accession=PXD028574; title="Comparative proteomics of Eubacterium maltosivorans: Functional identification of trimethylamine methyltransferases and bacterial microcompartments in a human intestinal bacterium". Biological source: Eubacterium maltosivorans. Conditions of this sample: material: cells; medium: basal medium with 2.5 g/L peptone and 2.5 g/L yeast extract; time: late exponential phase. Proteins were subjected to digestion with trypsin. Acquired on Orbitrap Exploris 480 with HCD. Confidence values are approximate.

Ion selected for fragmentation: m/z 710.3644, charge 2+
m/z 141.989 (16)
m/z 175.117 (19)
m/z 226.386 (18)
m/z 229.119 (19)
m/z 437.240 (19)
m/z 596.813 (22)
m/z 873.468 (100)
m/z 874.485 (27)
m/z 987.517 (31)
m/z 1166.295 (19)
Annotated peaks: y1 +R = 175.117; y8 = 873.468; y8(2+) = 437.240; y9 +N = 987.517; b2 +VE = 229.119
Putative peptide: VEGFNPTGSIKDR
Probability: 90%
Formula: C61H98N18O21
Error: -0.8 ppm
Intensity explained: 65%
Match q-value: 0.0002
Species: Eubacterium maltosivorans
Observed mass: 1418.714 Da
Stretches of unproven order: V1-E2, G3-F4, P6-D12